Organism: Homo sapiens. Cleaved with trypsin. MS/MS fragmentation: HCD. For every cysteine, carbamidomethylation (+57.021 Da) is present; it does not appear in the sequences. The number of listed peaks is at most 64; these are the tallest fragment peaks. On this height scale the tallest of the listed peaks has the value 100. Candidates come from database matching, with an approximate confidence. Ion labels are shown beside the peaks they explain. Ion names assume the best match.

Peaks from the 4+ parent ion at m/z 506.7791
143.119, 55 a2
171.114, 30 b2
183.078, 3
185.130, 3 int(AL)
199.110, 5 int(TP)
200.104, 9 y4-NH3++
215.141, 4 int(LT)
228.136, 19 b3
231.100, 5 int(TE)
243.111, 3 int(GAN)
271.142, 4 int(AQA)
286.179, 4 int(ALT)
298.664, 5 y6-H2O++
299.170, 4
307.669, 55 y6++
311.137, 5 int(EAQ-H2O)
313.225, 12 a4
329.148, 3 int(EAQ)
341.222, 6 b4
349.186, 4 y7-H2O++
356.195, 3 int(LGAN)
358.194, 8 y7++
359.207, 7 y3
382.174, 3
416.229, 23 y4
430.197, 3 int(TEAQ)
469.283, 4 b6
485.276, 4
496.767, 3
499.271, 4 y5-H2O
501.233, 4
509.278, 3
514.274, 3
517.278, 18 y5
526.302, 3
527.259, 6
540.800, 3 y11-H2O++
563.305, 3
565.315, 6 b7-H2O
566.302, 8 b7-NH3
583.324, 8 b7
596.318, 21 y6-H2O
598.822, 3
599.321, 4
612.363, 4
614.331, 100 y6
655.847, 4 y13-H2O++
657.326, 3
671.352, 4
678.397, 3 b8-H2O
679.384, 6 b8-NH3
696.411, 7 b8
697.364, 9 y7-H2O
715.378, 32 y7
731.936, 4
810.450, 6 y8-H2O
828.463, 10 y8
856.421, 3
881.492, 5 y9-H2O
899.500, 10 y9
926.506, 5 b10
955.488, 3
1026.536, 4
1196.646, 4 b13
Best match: GLGLGANLTEAQALTPTGPSR
Assignment confidence: secure
Chemical formula: C86H146N26O30
Mass error: +8.6 ppm
Share of listed intensity explained: 89%
Bonds covered: 14 of 20
Protein's organism: Homo sapiens
Measured neutral mass: 2023.087 Da
Order not shown by the fragments: G1-L2, G5-A6, T9-E10, A11-Q12, P19-R21